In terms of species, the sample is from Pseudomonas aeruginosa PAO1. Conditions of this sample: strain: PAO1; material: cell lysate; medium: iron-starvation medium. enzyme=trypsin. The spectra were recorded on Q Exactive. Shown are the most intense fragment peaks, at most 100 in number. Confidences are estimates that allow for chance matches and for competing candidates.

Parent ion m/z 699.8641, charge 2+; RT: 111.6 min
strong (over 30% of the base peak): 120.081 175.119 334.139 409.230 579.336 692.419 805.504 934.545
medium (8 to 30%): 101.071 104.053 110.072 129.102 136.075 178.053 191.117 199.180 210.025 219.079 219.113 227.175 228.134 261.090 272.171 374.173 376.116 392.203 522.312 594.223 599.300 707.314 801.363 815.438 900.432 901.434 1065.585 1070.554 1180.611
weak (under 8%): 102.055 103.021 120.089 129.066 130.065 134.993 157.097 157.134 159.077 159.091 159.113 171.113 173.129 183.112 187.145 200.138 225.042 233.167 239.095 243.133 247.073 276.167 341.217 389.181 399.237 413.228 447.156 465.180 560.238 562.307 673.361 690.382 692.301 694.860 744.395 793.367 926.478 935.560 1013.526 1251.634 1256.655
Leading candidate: FADMELIGIPHR (prob. 50%); FADMELLGIPHR (prob. 50%)
The I/L forms fit the peaks equally well.
Observed mass: 1397.714 Da
Peak assignments (top candidate): Imm-E 102.055, Imm-M 104.053, Imm-H 110.072, Imm-F 120.081, int(IG) 171.113, y1 175.119, a2 191.117, int(DM-CO) 219.079, b2 219.113, int(EL) 243.133, int(DM) 247.073, int(ME) 261.090, b3 334.139, int(MEL) 374.173, int(DME) 376.116, y3-NH3 392.203, y3 409.230, int(ADME) 447.156, b4 465.180, y4 522.312, y5-NH3 562.307, y5 579.336, b5 594.223, y6 692.419, y7 805.504, y8 934.545, y9 1065.585, y10 1180.611
Looks chimeric with: LLNVAHQYQQVSDWHTR/3 at m/z 699.02, with b2 227.175, y2 276.167, b3 341.217, y3 413.228, y4 599.300, y6 801.363, y7 900.432